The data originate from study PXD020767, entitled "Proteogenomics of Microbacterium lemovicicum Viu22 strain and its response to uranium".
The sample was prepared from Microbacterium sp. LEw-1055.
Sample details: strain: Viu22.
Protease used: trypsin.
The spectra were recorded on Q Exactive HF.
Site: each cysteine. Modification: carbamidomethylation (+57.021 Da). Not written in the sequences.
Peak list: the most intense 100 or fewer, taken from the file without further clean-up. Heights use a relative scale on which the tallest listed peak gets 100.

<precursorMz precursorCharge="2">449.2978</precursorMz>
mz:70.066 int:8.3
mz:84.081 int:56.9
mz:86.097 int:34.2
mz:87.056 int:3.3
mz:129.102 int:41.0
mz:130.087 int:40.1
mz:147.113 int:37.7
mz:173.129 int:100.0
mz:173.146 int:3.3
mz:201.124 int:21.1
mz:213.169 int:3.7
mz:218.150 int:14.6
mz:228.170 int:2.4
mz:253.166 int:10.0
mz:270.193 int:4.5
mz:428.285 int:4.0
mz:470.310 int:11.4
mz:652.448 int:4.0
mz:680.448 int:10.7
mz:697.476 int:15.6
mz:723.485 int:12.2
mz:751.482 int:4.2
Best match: SLLRPLAK [almost certain]
Modifications: none
Formula: C41H76N12O10
Calculated monoisotopic mass: 896.5807 Da
Cleavages seen: 4 of 7
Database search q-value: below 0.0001
Stretches of unproven order: S1-L2, L3-R4, P5-L6
Assigned peaks: 70.066: Imm-P, 84.081: Imm-K-NH3, 86.097: Imm-L/I, 129.102: y1-H2O, 130.087: y1-NH3, 147.113: y1, 173.129: a2, 201.124: b2, 218.150: y2, 270.193: internal LR, 428.285: y4, 470.310: b4, 652.448: a6, 680.448: b6, 697.476: y6, 723.485: a7, 751.482: b7